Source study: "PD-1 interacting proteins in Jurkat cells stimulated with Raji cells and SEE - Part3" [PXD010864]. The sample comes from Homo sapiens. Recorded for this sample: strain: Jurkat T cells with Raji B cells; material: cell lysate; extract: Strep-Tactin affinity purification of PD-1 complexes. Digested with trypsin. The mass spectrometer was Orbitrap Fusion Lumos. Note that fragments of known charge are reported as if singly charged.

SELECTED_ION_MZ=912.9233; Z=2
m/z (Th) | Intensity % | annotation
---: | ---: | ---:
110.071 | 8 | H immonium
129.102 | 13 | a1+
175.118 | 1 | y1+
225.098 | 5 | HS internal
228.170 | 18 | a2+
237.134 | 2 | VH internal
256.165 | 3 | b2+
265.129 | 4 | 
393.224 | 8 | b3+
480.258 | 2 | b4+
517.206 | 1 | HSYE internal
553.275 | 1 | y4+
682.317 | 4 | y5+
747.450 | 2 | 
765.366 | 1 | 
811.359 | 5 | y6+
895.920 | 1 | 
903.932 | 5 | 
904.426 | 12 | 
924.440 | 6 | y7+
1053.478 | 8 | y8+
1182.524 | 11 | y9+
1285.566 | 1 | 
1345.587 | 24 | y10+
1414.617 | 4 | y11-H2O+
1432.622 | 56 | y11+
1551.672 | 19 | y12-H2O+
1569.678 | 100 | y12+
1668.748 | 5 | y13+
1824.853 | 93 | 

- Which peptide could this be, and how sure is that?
  #1 (+57.02)-VVHSYEELEENYTR (confidence 90%)